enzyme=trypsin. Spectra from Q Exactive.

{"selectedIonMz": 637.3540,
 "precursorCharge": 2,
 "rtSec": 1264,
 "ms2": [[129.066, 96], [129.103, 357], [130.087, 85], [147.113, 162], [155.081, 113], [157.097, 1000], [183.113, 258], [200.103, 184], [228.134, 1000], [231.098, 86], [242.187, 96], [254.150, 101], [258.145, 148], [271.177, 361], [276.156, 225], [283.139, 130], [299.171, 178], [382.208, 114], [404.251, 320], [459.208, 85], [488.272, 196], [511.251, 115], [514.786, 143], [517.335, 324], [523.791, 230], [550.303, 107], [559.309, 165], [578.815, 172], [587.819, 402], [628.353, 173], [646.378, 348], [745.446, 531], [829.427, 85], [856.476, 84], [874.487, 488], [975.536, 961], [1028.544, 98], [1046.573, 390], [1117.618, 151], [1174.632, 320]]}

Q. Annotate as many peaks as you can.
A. 228.134 b3, 157.097 b2, 975.536 y8, 745.446 y6, 874.487 y7, 587.819 y11(2+), 1046.573 y9, 271.177 a4, 129.103 a2, 646.378 y5, 517.335 y4, 404.251 y3, 1174.632 y11, 523.791 y9(2+), 276.156 y2, 488.272 y8(2+), 200.103 int(GAA), 299.171 b4, 628.353 p-H2O(2+), 578.815 y11-H2O(2+), 559.309 y10(2+), 147.113 y1, 1117.618 y10, 258.145 y2-H2O, 514.786 y9-H2O(2+), 511.251 b6-H2O, 382.208 b5-H2O, 550.303 y10-H2O(2+), 129.066 int(GA), 242.187 int(LK), 231.098 int(TE), 130.087 y1-NH3, 459.208 int(TEVE), 856.476 y7-H2O

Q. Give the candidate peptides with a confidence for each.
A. VGAATEVELKEK
Probability: 99%

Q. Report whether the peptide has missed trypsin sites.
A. 1; cleavage was missed after K10.